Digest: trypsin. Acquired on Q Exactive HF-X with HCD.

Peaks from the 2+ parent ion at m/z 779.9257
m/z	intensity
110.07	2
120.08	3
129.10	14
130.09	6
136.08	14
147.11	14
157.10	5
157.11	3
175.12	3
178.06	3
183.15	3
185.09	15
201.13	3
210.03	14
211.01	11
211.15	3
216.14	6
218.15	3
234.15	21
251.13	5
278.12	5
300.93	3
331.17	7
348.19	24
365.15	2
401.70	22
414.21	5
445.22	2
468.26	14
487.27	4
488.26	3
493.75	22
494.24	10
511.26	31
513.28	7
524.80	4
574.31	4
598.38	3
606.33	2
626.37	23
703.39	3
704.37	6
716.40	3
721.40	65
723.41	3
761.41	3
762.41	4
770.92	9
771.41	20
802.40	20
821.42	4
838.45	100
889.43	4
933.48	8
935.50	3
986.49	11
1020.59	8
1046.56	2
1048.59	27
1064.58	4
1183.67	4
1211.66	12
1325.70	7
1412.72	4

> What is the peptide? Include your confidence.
{"RQEVLPDPIYNSK": 0.99}

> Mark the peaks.
129.10: y1-H2O
130.09: y1-NH3
136.08: imm. Y
147.11: y1
183.15: internal-LP-CO
211.15: internal-LP
216.14: y2-H2O
234.15: y2
278.12: internal-YN
331.17: y3-NH3
348.19: y3
365.15: internal-YNS
414.21: b3
468.26: b8(2+)
488.26: internal-PIYN
511.26: y4
513.28: b4
524.80: b9(2+)
598.38: a5
606.33: b10(2+)
626.37: b5
703.39: y6-H2O
704.37: y6-NH3
721.40: y6
770.92: precursor-H2O(2+)
771.41: precursor-NH3(2+)
821.42: b7-NH3
838.45: b7
933.48: y8
935.50: b8
1020.59: a9
1046.56: y9
1048.59: b9
1183.67: a10
1211.66: b10
1325.70: b11

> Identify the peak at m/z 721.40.
The peak at m/z 721.40 is the ion y6, which here means the last 6 residues (PIYNSK), charge 1+.

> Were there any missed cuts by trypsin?
The missed-cleavage count is 1, with no cut after R1.

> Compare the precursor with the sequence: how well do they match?
Calculated m/z: 779.9148; error: +13.9 ppm.